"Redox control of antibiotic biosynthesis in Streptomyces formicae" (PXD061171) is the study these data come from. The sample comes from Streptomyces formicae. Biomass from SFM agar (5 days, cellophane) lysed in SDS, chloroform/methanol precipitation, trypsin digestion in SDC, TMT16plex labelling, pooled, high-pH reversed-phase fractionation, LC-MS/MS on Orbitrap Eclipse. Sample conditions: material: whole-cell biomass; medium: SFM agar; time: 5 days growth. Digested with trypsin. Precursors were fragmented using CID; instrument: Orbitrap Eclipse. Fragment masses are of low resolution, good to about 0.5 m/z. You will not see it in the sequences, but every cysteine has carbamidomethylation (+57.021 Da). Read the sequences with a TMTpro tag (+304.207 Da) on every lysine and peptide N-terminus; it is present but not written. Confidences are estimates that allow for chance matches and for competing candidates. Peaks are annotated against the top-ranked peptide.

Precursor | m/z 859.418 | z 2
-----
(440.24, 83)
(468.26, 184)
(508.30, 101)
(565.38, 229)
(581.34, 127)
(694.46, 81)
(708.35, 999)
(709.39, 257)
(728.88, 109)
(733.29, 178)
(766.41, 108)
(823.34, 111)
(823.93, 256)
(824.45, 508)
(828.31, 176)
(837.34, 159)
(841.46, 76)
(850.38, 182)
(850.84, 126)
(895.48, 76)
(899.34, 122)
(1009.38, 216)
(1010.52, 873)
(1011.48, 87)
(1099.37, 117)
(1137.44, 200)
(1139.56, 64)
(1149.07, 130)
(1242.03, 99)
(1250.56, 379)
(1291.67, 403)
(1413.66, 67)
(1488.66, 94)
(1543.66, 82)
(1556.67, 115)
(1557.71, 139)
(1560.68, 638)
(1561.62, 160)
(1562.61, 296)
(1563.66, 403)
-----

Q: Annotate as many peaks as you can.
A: y7 at 708.35; y8 at 823.34; y9 at 1009.38; y10 at 1137.44; y11 at 1250.56; b1 at 468.26; b2 at 581.34; b3 at 709.39; b4 at 895.48; b5 at 1010.52; b11 at 1543.66; a1 at 440.24; precursor-H2O++ at 850.38; b5 isotope at 1011.48

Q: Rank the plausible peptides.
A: YLQWDGTSCAGR (99%)

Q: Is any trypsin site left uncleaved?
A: Zero missed sites.

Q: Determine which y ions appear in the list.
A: y7, y8, y9, y10 and y11.

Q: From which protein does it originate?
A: Uncharacterized protein (KY5_2579, A0A291Q7X6), residues 10 to 21.